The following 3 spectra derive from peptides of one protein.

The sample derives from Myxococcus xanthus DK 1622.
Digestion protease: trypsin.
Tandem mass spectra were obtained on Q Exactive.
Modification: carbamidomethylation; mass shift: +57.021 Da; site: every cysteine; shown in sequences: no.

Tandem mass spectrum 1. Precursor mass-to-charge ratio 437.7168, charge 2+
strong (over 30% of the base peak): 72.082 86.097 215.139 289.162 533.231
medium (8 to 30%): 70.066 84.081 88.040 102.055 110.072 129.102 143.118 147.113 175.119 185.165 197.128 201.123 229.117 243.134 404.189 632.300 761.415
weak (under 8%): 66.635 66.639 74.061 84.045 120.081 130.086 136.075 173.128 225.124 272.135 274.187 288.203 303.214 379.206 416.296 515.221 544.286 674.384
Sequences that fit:
* ELVEDNR (99%)
Explained peaks:
V immonium 72.082
L/I immonium 86.097
y2 289.162
a2 215.139
y4 533.231
y5 632.300
y1 175.119
a1 102.055
y3 404.189
internal-VE-CO 201.123
b2 243.134
internal-VE 229.117
D immonium 88.040
y4-H2O 515.221
E-H2O immonium 84.045
b2-H2O 225.124
y2-NH3 272.135

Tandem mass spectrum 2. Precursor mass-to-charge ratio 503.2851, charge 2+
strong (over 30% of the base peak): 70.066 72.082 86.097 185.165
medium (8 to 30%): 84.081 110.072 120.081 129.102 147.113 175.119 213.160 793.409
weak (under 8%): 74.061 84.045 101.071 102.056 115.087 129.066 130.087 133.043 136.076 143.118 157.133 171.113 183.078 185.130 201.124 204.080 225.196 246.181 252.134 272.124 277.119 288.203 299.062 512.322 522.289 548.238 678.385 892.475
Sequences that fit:
* LVDGVFEVK (99%)
Explained peaks:
L/I immonium 86.097
a2 185.165
V immonium 72.082
y7 793.409
F immonium 120.081
y1-H2O 129.102
b2 213.160
K-NH3 immonium 84.081
y1 147.113
E-H2O immonium 84.045
y6 678.385
internal-VDG 272.124
y2 246.181
y8 892.475
internal-FE 277.119
y4 522.289
y1-NH3 130.087
E immonium 102.056

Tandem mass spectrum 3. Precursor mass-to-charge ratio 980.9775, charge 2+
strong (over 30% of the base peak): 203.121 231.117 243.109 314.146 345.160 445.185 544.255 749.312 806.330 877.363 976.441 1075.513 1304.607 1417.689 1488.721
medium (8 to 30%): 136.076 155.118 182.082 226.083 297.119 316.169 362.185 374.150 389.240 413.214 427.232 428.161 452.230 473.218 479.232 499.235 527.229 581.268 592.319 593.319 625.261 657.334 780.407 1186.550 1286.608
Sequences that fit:
* VMNQAITQVVAGHSVEDY (99%)
Explained peaks:
y12 1304.607
internal-NQ 243.109
internal-NQA 314.146
b5 544.255
y8 877.363
y7 806.330
a2 203.121
y9 976.441
y13 1417.689
b2 231.117
y14 1488.721
y10 1075.513
b3 345.160
internal-MNQA 445.185
y6 749.312
internal-MNQ 374.150
b4 473.218
internal-NQAI 427.232
b5-NH3 527.229
y11-NH3 1186.550
b6 657.334
y1 182.082
y12-H2O 1286.608
Y immonium 136.076

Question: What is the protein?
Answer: Chaperone protein HscA homolog (hscA, Q1D2G2).

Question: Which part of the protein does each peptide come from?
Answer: LVDGVFEVK (219-227), ELVEDNR (442-448), VMNQAITQVVAGHSVEDY (598-615).

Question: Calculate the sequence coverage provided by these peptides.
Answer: Covered: 34 of 615 residues = 6%.